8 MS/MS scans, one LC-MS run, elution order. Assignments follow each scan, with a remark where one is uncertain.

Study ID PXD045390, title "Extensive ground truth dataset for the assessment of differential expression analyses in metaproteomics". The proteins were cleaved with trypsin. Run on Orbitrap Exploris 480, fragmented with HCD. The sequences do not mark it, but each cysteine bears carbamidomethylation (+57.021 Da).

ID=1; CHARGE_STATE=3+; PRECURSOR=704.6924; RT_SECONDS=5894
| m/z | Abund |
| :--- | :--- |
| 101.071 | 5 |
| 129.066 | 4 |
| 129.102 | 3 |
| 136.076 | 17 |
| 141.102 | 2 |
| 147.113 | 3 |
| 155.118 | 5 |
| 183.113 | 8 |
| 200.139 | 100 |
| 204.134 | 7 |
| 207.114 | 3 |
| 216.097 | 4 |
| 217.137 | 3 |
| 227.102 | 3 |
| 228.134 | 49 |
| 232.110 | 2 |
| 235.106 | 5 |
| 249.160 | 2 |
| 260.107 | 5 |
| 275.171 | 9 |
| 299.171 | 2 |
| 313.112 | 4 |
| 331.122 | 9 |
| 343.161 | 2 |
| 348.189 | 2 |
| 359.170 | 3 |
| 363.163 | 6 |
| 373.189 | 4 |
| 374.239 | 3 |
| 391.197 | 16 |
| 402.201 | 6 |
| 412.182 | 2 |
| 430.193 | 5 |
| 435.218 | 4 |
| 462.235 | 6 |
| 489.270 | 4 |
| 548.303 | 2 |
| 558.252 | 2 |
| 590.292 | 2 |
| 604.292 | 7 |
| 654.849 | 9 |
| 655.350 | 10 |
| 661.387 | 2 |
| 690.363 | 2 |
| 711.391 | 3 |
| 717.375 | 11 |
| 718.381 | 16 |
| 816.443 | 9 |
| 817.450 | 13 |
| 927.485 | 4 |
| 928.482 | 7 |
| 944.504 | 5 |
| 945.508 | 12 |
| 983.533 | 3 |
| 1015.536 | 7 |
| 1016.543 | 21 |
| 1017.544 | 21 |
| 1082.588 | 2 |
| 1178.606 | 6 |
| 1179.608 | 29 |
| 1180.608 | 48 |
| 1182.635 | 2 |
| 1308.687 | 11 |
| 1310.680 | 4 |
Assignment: AGSDVQMIPEVANHLISSGGK as its M+2 isotope, highly likely
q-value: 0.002
Peak annotations:
y1: 147.11
y2: 204.13
y4: 348.19
y5: 435.22
y6: 548.30
y7: 661.39
y10: 983.53
y11: 1082.59
y13: 1308.69
y13++: 654.85
y14++: 711.39
b2: 129.07
b3: 216.10
b4: 331.12
b5: 430.19
b6: 558.25
y1-H2O: 129.10
b4-H2O: 313.11
b5-H2O: 412.18
a2: 101.07
a5: 402.20
y13++ M+1: 655.35

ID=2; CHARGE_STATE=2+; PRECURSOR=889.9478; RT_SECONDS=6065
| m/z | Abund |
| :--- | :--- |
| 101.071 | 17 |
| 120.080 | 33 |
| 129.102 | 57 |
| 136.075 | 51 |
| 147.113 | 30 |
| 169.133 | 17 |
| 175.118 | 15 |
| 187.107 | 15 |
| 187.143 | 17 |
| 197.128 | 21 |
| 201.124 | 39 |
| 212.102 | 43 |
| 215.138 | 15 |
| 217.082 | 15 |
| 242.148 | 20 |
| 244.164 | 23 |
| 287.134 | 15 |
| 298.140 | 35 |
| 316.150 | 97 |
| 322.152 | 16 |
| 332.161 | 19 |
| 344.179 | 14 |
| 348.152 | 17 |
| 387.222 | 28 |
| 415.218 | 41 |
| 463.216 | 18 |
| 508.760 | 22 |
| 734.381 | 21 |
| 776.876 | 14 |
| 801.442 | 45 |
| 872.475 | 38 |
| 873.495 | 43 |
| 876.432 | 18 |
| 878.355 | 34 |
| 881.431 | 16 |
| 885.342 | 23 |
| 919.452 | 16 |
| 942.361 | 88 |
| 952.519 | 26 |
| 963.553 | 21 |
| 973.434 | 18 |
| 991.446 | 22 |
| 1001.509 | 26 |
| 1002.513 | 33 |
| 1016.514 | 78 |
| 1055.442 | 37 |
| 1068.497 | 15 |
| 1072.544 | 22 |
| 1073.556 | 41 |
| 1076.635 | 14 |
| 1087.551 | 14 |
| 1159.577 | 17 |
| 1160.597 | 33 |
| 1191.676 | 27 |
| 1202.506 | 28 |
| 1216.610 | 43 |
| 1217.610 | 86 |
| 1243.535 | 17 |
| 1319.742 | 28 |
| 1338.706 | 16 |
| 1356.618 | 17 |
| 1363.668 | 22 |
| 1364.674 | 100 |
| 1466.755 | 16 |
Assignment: VTDVFGSAEAPDSLELK as its M+1 isotope, almost certain
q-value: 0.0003
Peak annotations:
y1: 147.11
y7: 801.44
y8: 872.48
y9: 1001.51
y10: 1072.54
y11: 1159.58
y12: 1216.61
y13: 1363.67
b2: 201.12
b3: 316.15
b4: 415.22
y1-H2O: 129.10
b3-H2O: 298.14
a4: 387.22
internal TDVF: 463.22
imm F: 120.08
y9 M+1: 1002.51
y10 M+1: 1073.56
y12 M+1: 1217.61
y13 M+1: 1364.67

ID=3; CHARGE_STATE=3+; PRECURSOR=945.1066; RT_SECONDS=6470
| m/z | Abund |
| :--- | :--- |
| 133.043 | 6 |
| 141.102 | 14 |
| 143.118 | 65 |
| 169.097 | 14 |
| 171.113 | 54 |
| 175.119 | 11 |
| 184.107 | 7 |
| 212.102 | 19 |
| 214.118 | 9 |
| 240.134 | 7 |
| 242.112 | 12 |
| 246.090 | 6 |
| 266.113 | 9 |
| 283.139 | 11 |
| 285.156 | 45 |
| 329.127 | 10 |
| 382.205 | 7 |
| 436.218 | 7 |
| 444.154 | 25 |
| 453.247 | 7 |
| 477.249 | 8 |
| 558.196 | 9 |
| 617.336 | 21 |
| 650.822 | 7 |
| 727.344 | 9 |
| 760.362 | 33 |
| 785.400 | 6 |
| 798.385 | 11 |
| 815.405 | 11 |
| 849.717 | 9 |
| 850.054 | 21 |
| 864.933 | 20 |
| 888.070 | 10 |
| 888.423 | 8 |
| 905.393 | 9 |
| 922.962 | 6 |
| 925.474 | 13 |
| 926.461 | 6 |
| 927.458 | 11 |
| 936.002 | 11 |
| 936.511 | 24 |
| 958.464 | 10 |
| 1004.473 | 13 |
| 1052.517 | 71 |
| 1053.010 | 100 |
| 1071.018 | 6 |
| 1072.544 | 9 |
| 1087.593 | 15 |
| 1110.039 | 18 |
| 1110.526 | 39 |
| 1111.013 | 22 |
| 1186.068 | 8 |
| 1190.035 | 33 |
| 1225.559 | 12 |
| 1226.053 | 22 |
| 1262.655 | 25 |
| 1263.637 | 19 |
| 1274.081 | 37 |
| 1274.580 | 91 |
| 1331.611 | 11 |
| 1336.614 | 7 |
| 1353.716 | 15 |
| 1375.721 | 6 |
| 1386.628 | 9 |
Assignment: AVNPACDPYDVLTDRWPEDLNSQR as its M+2 isotope, almost certain
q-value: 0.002
Source protein: Nucleotidyltransferase (RL1943, Q1MHX4)
Position in protein: 302-325
Peak annotations:
y1: 175.12
y5: 617.34
y8: 958.46
y10++: 650.82
y13++: 815.41
y14++: 864.93
y17++: 1052.52
y19++: 1190.04
y20++: 1225.56
y21++: 1274.08
b2: 171.11
b3: 285.16
b4: 382.21
b5: 453.25
b5-NH3: 436.22
a2: 143.12
internal NPA: 283.14
internal PAC: 329.13
internal PACD: 444.15
imm C(cam): 133.04
y17++ M+1: 1053.01
y20++ M+1: 1226.05
y21++ M+1: 1274.58

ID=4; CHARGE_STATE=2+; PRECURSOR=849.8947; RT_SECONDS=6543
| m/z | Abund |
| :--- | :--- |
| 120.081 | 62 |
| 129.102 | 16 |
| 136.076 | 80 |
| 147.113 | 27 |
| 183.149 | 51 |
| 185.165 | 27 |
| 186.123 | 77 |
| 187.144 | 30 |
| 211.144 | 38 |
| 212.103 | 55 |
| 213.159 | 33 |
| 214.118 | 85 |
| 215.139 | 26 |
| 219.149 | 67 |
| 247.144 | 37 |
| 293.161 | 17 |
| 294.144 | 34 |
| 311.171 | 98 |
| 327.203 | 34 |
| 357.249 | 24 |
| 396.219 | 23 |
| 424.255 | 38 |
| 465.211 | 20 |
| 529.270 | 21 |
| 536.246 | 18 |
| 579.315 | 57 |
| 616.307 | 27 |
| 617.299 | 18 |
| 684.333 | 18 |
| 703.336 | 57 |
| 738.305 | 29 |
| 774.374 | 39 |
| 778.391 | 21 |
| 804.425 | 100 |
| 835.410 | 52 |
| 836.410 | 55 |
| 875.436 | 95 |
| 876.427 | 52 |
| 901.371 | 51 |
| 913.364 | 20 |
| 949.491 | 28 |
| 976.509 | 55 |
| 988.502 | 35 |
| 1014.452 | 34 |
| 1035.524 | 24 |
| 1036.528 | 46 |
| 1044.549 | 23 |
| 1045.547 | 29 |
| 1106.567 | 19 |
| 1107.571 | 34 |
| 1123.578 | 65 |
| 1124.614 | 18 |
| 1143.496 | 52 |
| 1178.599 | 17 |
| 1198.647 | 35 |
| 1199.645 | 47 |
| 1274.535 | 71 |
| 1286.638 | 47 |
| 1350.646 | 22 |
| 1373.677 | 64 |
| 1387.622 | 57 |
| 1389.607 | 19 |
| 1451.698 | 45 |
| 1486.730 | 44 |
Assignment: NPVLMELYSDATGCK as its M+1 isotope, almost certain
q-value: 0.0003
Peak annotations:
y1: 147.11
y4: 465.21
y5: 536.25
y7: 738.31
y8: 901.37
y9: 1014.45
y10: 1143.50
y11: 1274.54
y12: 1387.62
b2: 212.10
b3: 311.17
b4: 424.26
b6: 684.33
y1-H2O: 129.10
b3-H2O: 293.16
b3-NH3: 294.14
imm Y: 136.08

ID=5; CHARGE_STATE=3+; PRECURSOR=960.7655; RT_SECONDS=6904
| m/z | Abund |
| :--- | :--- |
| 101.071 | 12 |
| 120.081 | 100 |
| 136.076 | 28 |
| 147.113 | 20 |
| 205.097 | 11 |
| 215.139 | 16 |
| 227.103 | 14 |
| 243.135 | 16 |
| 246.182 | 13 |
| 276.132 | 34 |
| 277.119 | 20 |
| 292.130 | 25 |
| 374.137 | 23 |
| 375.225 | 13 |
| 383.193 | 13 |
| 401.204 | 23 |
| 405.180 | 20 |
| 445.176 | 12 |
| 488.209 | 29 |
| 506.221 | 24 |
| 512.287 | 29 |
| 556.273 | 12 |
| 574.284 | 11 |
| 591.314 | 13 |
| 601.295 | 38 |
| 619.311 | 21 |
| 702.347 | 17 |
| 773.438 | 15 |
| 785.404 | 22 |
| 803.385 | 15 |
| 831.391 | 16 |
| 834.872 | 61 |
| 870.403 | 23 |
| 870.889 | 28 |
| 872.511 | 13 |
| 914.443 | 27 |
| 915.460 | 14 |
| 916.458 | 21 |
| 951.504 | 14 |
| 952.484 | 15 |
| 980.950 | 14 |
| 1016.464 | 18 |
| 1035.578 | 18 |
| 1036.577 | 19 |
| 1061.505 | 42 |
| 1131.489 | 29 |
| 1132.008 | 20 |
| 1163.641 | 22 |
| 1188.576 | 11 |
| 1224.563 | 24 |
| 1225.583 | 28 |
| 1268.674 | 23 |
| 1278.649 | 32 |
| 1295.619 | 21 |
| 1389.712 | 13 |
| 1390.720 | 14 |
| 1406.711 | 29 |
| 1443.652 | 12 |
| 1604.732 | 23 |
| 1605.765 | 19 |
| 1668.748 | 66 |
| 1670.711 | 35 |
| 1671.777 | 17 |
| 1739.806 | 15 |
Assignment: AGFETLTEAGYAPEM(ox)AYFECLHEVK as its M+1 isotope, almost certain
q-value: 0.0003
Peak annotations:
y1: 147.11
y2: 246.18
y3: 375.23
y4: 512.29
y6: 785.40
y7: 914.44
y8: 1061.51
y9: 1224.56
y10: 1295.62
y13: 1668.75
y13++: 834.87
y14: 1739.81
y14++: 870.40
b3: 276.13
b4: 405.18
b5: 506.22
b6: 619.31
b5-H2O: 488.21
b6-H2O: 601.30
b7-H2O: 702.35
b8-H2O: 831.39
a2: 101.07
a6: 591.31
internal GF: 205.10
internal TL: 215.14
internal PE: 227.10
internal FE: 277.12
internal AGY: 292.13
internal PEM(ox): 374.14
internal APEM(ox): 445.18
imm F: 120.08
imm Y: 136.08

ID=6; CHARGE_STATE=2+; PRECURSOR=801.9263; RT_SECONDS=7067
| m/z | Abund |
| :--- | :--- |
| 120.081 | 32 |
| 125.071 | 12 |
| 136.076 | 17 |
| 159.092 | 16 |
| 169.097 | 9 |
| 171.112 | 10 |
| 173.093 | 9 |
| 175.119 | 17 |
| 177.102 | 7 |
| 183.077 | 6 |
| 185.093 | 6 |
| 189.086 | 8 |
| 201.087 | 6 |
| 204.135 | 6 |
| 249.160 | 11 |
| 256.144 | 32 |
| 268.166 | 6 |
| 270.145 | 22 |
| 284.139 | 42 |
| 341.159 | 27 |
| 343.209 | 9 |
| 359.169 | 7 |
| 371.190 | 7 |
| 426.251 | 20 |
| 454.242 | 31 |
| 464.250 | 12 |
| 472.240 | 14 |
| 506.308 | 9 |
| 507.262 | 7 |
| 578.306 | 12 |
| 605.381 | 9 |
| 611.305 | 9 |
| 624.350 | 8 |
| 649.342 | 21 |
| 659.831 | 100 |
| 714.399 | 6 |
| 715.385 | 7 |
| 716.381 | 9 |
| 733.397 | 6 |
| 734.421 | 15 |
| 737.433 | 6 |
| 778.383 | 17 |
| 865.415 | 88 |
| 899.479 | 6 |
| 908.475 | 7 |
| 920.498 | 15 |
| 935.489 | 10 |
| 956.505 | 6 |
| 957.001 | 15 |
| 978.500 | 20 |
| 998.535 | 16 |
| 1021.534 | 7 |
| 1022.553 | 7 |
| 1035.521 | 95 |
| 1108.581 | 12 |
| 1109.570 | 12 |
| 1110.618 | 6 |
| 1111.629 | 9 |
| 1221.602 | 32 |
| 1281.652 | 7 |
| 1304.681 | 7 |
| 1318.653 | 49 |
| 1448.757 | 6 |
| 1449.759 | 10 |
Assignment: LGIPWGISEAAFNAR as its M+1 isotope, almost certain
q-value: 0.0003
Peak annotations:
y1: 175.12
y4: 507.26
y5: 578.31
y6: 649.34
y7: 778.38
y8: 865.42
y9: 978.50
y10: 1035.52
y11: 1221.60
y11++: 611.31
y12: 1318.65
y12++: 659.83
b2: 171.11
b6: 624.35
b7: 737.43
internal EA-CO: 173.09
internal EA-H2O: 183.08
internal EA: 201.09
internal PW-CO: 256.14
internal GIP: 268.17
internal PW: 284.14
internal PWG: 341.16
internal GIPW: 454.24
imm F: 120.08
imm W: 159.09

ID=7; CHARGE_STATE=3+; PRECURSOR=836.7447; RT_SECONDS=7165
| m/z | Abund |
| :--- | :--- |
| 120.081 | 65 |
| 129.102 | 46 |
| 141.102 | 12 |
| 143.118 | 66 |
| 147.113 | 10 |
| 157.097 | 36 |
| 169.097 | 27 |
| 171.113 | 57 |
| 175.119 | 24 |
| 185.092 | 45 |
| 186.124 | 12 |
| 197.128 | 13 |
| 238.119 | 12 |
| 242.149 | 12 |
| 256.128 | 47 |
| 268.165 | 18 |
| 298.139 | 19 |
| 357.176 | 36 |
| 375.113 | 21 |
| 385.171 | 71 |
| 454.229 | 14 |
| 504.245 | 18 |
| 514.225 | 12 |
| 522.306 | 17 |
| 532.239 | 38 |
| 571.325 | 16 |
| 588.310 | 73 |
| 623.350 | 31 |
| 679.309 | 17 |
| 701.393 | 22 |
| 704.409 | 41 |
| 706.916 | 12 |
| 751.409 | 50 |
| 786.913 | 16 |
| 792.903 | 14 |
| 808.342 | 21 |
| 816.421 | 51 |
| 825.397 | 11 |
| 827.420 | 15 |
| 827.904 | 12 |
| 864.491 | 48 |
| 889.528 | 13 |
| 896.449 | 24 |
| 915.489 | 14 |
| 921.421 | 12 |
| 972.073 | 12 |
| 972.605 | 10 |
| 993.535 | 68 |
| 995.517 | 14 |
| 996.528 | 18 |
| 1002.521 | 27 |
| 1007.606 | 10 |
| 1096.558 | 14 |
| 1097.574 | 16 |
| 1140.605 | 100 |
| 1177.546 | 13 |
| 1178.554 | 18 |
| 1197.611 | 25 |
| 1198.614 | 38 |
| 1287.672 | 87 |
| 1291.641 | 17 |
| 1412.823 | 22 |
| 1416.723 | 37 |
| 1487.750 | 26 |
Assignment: GVFPAVTTQFN(deam)DDLSVDLPSTQR, more likely than not or GVFPAVTTQ(deam)FNDDLSVDLPSTQR, less likely or GVFPAVTTQFNDDLSVDLPSTQR as its M+1 isotope, less likely
Peak annotations (best match):
y1: 175.12
y5: 588.31
y6: 701.39
y7: 816.42
y8: 915.49
y9: 1002.52
b2: 157.10
b6: 571.33
a2: 129.10
internal PAV: 268.17
imm F: 120.08

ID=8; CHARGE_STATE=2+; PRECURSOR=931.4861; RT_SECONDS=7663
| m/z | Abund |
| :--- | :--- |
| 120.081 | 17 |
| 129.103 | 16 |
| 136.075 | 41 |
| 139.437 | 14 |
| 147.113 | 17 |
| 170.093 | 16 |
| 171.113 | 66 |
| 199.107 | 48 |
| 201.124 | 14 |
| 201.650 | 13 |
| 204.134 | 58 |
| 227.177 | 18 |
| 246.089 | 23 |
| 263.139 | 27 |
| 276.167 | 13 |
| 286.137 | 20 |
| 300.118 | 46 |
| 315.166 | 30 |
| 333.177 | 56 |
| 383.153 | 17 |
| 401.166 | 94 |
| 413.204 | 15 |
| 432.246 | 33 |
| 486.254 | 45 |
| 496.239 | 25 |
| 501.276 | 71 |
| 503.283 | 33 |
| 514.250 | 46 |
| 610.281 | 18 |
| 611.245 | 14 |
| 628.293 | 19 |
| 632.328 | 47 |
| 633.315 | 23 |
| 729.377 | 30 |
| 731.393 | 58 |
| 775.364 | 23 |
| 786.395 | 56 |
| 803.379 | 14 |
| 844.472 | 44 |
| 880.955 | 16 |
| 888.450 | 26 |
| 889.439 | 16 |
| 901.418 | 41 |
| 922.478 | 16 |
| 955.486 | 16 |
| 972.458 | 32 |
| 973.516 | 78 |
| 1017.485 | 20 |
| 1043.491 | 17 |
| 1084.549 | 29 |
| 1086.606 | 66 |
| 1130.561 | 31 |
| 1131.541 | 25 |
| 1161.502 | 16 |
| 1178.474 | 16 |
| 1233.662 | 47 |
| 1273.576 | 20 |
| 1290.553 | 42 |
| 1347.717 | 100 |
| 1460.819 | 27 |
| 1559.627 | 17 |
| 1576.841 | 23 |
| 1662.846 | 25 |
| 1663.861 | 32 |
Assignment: TPSDINFLEIVEAVEGK as its M+1 isotope, almost certain
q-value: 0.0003
Peak annotations:
y1: 147.11
y2: 204.13
y3: 333.18
y4: 432.25
y5: 503.28
y6: 632.33
y7: 731.39
y8: 844.47
y9: 973.52
y10: 1086.61
y11: 1233.66
y12: 1347.72
y13: 1460.82
y15: 1662.85
b2: 199.11
b3: 286.14
b4: 401.17
b5: 514.25
b6: 628.29
b7: 775.36
b8: 888.45
b9: 1017.49
b10: 1130.56
y1-H2O: 129.10
y3-H2O: 315.17
y5-NH3: 486.25
b4-H2O: 383.15
b5-H2O: 496.24
b6-H2O: 610.28
a2: 171.11
parent-NH3++: 922.48
internal PSD: 300.12
internal PSDI: 413.20
imm F: 120.08
y15 M+1: 1663.86